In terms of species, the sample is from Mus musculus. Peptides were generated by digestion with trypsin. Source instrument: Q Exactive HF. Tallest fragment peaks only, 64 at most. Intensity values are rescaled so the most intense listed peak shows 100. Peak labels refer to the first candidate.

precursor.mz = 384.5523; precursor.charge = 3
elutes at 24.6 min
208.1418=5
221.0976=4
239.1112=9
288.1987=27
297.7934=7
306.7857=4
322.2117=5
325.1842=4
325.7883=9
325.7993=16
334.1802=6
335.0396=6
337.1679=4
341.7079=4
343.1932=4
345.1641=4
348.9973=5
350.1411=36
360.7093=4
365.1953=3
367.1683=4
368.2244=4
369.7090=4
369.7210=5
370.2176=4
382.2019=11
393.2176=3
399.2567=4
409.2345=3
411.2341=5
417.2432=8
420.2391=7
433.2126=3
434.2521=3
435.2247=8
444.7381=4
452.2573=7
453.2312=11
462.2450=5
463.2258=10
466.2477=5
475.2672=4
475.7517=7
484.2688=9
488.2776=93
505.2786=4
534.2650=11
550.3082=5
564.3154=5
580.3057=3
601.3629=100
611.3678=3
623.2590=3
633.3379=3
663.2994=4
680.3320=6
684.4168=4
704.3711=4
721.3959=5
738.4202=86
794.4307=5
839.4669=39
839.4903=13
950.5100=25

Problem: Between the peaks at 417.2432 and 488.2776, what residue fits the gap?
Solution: The distance between the peaks is 71.0344, which fits the residue mass of alanine (A), 71.0371.

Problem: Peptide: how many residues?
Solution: It has 10 residues.

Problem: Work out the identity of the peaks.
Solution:
239.1112  internal TH
288.1987  y2+
325.1842  internal LQT-H2O
343.1932  internal LQT
360.7093  y6-H2O++
367.1683  internal QTH
369.7210  y6++
411.2341  y7-H2O++
417.2432  y3+
420.2391  y7++
475.2672  y8-H2O++
475.7517  y8-NH3++
484.2688  y8++
488.2776  y4+
534.2650  b5-NH3+
601.3629  y5+
721.3959  y6-NH3+
738.4202  y6+
839.4669  y7+
950.5100  y8-NH3+

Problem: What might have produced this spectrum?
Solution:
1. ALQTHLAELR, probability 0.99